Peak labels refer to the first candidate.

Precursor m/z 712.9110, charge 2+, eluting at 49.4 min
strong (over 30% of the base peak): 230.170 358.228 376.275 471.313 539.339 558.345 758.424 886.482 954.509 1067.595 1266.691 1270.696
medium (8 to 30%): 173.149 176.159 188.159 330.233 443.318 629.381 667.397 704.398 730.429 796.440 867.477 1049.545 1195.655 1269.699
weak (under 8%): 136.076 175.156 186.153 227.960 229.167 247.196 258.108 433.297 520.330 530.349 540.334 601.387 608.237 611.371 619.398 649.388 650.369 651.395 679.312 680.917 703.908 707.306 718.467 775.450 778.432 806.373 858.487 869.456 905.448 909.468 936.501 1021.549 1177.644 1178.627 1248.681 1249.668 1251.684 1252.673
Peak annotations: 230.170 -> intact tag, 358.228 -> b1, 954.509 -> y6, 758.424 -> b5, 376.275 -> y1, 886.482 -> b6, 539.339 -> y2, 471.313 -> b2, 1067.595 -> y7, 558.345 -> b3, 330.233 -> a1, 667.397 -> y3, 867.477 -> y5, 629.381 -> b4, 796.440 -> y4, 1049.545 -> b7, 443.318 -> a2, 704.398 -> precursor-NH3^2+, 730.429 -> a5, 703.908 -> precursor-H2O^2+, 858.487 -> a6, 1021.549 -> a7, 601.387 -> a4, 650.369 -> y3-NH3, 530.349 -> a3, 611.371 -> b4-H2O, 540.334 -> b3-H2O, 936.501 -> y6-H2O, 136.076 -> Y immonium, 778.432 -> y4-H2O, 649.388 -> y3-H2O, 869.456 -> b6-NH3, 258.108 -> internal EQ
Interpretation: [+229.1629]-QLSAEQYK[+229.1629] 99%
Molecular formula: C58[13C]8H107N13[15N]2O19
Matched intensity: 72%
Cleavages seen: 7 of 7
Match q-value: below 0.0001
Precursor neutral mass: 1423.807 Da

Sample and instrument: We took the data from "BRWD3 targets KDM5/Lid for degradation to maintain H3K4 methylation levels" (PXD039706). The sample material stems from Drosophila melanogaster. Sample conditions: material: embryos; time: 18-24 h after egg laying; extract: anti-HA immunoprecipitation; mixed conditions: BRWD3-HA IP and Oregon-R control IP, 3 replicates each. Digestion: trypsin. Note that the data were acquired on Orbitrap Fusion with HCD fragmentation.